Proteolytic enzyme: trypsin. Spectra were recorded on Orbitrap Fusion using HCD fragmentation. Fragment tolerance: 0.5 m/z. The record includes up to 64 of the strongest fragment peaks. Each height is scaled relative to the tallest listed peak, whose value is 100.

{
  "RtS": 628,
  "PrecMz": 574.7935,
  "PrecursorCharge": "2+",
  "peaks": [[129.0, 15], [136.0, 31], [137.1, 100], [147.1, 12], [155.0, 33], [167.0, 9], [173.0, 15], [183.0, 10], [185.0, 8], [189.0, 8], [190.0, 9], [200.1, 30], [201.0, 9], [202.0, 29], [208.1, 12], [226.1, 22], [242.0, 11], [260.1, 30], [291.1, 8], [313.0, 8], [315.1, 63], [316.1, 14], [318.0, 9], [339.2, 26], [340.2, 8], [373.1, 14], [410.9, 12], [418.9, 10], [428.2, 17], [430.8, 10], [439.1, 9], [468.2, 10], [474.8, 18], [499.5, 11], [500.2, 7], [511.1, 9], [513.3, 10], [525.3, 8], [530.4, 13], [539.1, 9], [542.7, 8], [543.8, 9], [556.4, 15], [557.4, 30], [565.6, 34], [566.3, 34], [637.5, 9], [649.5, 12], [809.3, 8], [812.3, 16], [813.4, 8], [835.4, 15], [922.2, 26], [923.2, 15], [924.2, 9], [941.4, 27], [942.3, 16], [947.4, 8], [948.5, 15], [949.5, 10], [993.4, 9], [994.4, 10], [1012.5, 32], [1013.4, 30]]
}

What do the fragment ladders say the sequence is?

Neutral mass 1147.572 Da (precursor m/z 574.7935, 2+).

Here is the y series, read from the C-terminus and starting from water plus a proton (19.018):
y? 155.0: +136.0 = unidentified residues
y? 318.0: +163.0 = Y
y? 812.3: +494.3 = unidentified residues
y? 941.4: +129.1 = E
y? 1012.5: +71.1 = A
From the final y ion to the full peptide (MH+): 136.1 = unidentified residues

b series, reading in from the N-terminus, initial value a proton (1.007):
b? 208.1: +207.1 = unidentified residues
b? 500.2: +292.1 = perhaps E + Y (order unknown)
b? 994.4: +494.2 = unidentified residues
What remains between the final b ion and the whole peptide (MH+, less water)? 136.2 = unidentified residues

From b 500.2, y 812.3 and the neutral mass: 162.9 = Y
From b 500.2, y 318.0 and the neutral mass: 331.4 = unidentified residues

That gives [gap 136.1]AEY[gap 331.4]Y[gap 136.0]; these steps do not settle the rest.

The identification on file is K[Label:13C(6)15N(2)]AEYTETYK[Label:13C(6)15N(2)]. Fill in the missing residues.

K[Label:13C(6)15N(2)] accounts for the 136.1 gap (calc. 136.109).
TET accounts for the 331.4 gap (calc. 331.138).
K[Label:13C(6)15N(2)] accounts for the 136.0 gap (calc. 136.109).
The peptide's calculated mass is 1147.573 Da.

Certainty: very high, 99%
What each peak is: 155.0 y1, 318.0 y2, 812.3 y6, 941.4 y7, 1012.5 y8, 208.1 b2, 500.2 b4, 994.4 b8, 137.1 y1-H2O, 190.0 b2-H2O, 565.6 p-H2O²⁺, 136.0 imm(Y), 942.3 y7+i